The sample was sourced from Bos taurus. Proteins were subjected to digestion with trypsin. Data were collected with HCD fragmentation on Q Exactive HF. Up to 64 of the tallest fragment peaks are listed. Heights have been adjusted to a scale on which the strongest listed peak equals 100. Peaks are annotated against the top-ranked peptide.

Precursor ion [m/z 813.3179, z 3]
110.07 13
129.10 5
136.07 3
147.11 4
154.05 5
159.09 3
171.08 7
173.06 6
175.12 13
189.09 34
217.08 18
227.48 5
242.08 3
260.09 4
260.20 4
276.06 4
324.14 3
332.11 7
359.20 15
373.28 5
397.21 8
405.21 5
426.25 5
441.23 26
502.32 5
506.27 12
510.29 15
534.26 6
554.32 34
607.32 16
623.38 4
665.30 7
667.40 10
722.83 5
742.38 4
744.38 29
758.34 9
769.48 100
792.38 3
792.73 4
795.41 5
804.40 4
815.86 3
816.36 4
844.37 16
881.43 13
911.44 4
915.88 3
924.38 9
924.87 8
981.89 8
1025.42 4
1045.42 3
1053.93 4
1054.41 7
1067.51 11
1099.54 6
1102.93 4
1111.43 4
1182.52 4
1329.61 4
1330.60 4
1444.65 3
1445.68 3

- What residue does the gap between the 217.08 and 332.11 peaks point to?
  The two peaks differ by 115.03; this matches aspartate (D), residue mass 115.03.

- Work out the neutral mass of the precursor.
  The value is 2436.932 Da, the product of (m/z − 1.00728) and 3.

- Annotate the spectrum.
    110.07 H immonium
  159.09 W immonium
  173.06 int. DG
  175.12 y1
  189.09 a2
  217.08 b2
  260.09 int. DGS
  276.06 int. DC(cam)
  324.14 int. WH
  332.11 b3
  359.20 y3
  506.27 y4
  534.26 y8(2+)
  607.32 y5
  665.30 y10(2+)
  722.83 y11(2+)
  744.38 y6
  758.34 y12(2+)
  815.86 y13(2+)
  816.36 y13(2+) isotope
  844.37 y14(2+)
  881.43 y7
  915.88 y15-NH3(2+)
  924.38 y15(2+)
  981.89 y16(2+)
  1025.42 y17(2+)
  1045.42 y18-NH3(2+)
  1053.93 y18(2+)
  1067.51 y8
  1102.93 y19-NH3(2+)
  1111.43 y19(2+)
  1182.52 y9
  1329.61 y10
  1444.65 y11

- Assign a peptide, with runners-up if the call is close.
  SEDGSDC(cam)GDADFDWHHTFPSR (almost certain, 99%)

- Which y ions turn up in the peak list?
  y1, y3, y4, y5, y6, y7, y8, y9, y10, y11, y12, y13, y14, y15, y16, y17, y18 and y19.

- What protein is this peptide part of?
  Fibrinogen alpha chain (FGA, P02672), residues 479 to 499.

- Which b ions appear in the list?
  b2 and b3.

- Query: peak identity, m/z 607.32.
  At m/z 607.32 the ion is y5, which denotes the last 5 residues (TFPSR), charge 1+.